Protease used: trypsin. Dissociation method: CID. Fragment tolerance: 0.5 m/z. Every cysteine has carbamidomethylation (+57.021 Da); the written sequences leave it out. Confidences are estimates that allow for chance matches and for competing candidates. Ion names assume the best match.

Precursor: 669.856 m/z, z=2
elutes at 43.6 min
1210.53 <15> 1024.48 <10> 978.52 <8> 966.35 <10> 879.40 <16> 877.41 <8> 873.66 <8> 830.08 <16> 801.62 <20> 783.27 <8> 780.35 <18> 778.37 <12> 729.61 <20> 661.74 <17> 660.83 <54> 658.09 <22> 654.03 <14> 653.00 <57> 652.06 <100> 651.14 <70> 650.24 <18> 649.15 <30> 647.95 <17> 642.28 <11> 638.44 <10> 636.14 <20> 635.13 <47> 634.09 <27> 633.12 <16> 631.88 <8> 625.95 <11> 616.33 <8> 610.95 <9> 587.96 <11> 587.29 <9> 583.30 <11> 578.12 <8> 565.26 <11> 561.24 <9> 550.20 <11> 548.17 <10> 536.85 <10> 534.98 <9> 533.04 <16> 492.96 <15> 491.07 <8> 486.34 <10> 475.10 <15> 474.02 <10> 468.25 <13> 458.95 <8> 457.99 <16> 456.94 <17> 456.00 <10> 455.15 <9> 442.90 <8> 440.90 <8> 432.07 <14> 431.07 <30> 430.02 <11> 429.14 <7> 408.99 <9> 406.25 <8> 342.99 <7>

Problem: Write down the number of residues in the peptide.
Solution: It has 11 residues.

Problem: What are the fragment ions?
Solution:
| m/z | ion |
|---|---|
| 468.25 | y4-H2O |
| 486.34 | y4 |
| 561.24 | b5 |
| 660.83 | precursor-H2O^2 |
| 778.37 | y6 |
| 877.41 | y7 |
| 966.35 | b8 |
| 1024.48 | y8 |
| 1210.53 | y10 |

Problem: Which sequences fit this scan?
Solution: KGEFVEYIPTR
Posterior probability: 99%

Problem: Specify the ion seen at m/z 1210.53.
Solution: m/z 1210.53 is y10: the last 10 residues (GEFVEYIPTR), charge 1+.

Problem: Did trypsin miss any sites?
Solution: 1, C-terminal to K1.

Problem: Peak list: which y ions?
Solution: y4, y6, y7, y8 and y10.